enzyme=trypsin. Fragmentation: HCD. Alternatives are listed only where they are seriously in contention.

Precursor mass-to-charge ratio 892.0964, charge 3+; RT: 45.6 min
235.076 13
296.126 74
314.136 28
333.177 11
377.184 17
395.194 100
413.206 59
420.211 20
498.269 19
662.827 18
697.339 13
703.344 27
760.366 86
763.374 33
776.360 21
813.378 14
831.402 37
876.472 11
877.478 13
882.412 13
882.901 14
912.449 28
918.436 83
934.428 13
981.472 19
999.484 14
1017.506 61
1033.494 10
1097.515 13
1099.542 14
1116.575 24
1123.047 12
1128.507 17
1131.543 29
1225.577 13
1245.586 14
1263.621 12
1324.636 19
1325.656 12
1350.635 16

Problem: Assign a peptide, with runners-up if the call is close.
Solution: DPTVPGPTSSATNVSM[+15.9949]VVSAGPWSGEK
P(correct): 99%

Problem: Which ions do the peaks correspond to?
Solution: 235.076 -> int. SM[+15.9949], 296.126 -> b3-H2O, 314.136 -> b3, 333.177 -> y3, 395.194 -> b4-H2O, 413.206 -> b4, 420.211 -> y4, 703.344 -> y6, 760.366 -> y7, 831.402 -> y8, 918.436 -> y9, 1017.506 -> y10, 1099.542 -> y11-NH3, 1116.575 -> y11, 1131.543 -> y23(2+), 1225.577 -> b13, 1263.621 -> y12, 1324.636 -> b14, 1350.635 -> y13

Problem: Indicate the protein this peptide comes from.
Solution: NBPF family member NBPF3 (NBPF3, Q9H094), residues 42 to 68.